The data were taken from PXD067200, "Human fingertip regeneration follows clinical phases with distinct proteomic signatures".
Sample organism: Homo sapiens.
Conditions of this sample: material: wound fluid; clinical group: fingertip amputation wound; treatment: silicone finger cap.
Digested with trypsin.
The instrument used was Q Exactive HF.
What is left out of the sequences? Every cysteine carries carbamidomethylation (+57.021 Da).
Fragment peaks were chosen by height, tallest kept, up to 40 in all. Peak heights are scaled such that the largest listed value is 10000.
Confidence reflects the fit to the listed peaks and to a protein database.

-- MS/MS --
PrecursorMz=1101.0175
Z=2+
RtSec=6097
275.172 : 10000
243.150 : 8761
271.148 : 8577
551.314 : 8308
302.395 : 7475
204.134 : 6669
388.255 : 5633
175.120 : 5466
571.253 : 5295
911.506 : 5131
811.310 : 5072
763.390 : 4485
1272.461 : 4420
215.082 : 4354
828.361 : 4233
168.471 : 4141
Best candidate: [Delta:H(2)C(2)]-IMNGEADAM[Oxidation]SLDGGFVYIAGK (about even)
Neutral mass: 2200.020 Da
Marked peaks: 204.13 (y2); 275.17 (y3); 388.26 (y4); 551.31 (y5); 911.51 (y9); 271.15 (b2); 571.25 (b5); 828.36 (b8); 243.15 (a2)